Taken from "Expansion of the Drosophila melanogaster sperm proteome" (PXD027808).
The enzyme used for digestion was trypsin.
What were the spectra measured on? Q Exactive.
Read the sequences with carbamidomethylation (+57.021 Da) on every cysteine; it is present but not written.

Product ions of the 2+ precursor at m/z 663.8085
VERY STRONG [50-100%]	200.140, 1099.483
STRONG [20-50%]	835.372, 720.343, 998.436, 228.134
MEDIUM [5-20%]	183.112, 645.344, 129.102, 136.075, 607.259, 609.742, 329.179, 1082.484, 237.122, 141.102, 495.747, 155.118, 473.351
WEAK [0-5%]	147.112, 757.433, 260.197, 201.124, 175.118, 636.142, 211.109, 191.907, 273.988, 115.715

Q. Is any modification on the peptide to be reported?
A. No.

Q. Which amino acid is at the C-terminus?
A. Arginine, symbol R.

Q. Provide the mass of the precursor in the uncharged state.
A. Computed: 1325.602 Da. Method: (m/z − 1.00728) × 2.

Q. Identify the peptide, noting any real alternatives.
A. NITYDLCNTGR
P(correct): 99%

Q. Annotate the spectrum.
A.
- 136.075: Imm-Y
- 175.118: y1+
- 200.140: a2+
- 211.109: b2-NH3+
- 228.134: b2+
- 329.179: b3+
- 607.259: y5+
- 720.343: b6+
- 835.372: y7+
- 998.436: y8+
- 1099.483: y9+